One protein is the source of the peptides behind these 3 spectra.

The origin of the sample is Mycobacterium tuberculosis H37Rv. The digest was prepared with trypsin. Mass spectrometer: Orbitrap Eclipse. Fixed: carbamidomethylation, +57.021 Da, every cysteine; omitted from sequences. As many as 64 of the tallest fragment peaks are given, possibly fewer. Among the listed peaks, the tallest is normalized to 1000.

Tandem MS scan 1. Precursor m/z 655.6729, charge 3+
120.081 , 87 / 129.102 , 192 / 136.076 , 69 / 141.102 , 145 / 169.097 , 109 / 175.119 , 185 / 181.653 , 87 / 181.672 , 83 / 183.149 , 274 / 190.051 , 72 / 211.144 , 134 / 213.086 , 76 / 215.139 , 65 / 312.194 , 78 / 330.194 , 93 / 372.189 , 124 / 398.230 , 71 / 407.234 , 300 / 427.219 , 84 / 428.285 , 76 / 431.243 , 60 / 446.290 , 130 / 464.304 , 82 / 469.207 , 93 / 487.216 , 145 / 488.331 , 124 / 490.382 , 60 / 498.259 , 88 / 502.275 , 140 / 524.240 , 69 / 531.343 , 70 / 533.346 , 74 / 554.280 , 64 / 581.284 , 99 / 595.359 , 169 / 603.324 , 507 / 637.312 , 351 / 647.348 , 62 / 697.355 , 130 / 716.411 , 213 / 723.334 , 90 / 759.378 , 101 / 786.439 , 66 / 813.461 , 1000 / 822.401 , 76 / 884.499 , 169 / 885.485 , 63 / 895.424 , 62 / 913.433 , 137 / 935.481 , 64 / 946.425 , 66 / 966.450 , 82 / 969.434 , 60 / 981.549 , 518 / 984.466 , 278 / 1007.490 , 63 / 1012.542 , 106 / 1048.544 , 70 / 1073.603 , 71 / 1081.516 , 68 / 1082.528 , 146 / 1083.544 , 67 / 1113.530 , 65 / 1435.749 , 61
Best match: TGGGVDPLTDAPAPITAQQR
Confidence: near certain, 99%
Also possible: none
Peak labels:
175.119: y1
502.275: y4
603.324: y5
716.411: y6
813.461: y7
407.234: y7 2+
884.499: y8
981.549: y9
372.189: b5
487.216: b6
697.355: b8
913.433: b10
984.466: b11
1081.516: b12
398.230: y7-H2O 2+
469.207: b6-H2O
895.424: b10-H2O
966.450: b11-H2O
141.102: int(AP-CO)
169.097: int(AP)
183.149: int(PL-CO)
211.144: int(PL)
213.086: int(DP)
215.139: int(LT)
312.194: int(PLT)
427.219: int(DPLT)
498.259: int(PLTDA)

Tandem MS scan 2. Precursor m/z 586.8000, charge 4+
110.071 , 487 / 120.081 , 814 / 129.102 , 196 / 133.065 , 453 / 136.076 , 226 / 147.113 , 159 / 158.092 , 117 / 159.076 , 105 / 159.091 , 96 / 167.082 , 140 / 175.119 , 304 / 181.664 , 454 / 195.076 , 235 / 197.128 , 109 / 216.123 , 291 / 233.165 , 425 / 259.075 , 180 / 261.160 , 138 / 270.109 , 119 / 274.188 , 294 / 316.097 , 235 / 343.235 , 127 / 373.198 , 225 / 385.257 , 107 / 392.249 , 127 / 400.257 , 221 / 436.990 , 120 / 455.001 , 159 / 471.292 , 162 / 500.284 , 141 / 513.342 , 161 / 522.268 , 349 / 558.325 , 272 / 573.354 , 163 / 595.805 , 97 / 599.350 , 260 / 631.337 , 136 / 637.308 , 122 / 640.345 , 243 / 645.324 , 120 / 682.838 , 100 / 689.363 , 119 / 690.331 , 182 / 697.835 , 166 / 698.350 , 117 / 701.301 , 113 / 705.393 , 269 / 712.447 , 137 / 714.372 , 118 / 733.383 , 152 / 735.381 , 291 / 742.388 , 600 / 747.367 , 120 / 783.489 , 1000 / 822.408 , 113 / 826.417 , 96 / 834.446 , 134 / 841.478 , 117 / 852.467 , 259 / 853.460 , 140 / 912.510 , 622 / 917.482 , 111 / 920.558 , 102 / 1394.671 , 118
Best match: TGLADHVGAKPGDCIFFSAGPVK
Confidence: near certain, 99%
Also possible: none
Peak labels:
147.113: y1
343.235: y3
400.257: y4
471.292: y5
558.325: y6
705.393: y7
852.467: y8
1394.671: y13
697.835: y13 2+
159.076: b2
822.408: b9
690.331: b14 2+
129.102: y1-H2O
834.446: y8-H2O
270.109: int(PGD)
110.071: H immonium
120.081: F immonium

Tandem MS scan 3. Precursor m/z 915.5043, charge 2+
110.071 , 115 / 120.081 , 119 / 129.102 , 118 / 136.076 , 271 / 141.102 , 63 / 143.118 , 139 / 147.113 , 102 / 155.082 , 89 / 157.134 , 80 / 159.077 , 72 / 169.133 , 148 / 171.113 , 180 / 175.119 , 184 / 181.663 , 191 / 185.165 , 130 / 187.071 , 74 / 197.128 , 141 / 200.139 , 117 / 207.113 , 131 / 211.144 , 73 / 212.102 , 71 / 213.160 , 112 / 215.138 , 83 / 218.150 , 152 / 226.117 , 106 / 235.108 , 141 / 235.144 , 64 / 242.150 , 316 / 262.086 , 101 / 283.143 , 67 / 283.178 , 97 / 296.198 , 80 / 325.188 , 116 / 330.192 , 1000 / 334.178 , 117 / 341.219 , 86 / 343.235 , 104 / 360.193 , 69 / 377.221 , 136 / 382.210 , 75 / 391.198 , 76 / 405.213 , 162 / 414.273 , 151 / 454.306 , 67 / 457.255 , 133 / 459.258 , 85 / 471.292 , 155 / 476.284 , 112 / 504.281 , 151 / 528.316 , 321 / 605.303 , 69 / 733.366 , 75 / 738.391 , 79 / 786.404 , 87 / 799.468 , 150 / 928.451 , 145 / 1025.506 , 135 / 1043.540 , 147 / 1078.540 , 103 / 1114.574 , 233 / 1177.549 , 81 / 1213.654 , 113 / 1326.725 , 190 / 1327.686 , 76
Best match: GLAYVLVAEDGTLGGPVAK
Confidence: near certain, 99%
Also possible: none
Peak labels:
147.113: y1
218.150: y2
414.273: y4
471.292: y5
528.316: y6
799.468: y9
1043.540: y11
1114.574: y12
1213.654: y13
1326.725: y14
171.113: b2
242.150: b3
405.213: b4
504.281: b5
129.102: y1-H2O
200.139: y2-H2O
143.118: a2
377.221: a4
476.284: a5
212.102: int(GGP)
325.188: int(LGGP)
334.178: int(AYV)
136.076: Y immonium

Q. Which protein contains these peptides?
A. Aspartate--tRNA(Asp/Asn) ligase (aspS, P9WFW3).

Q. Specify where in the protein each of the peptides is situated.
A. GLAYVLVAEDGTLGGPVAK (344-362), TGLADHVGAKPGDCIFFSAGPVK (370-392), TGGGVDPLTDAPAPITAQQR (560-579).

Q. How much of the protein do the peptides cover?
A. 10% of the protein: 62 of 594 residues.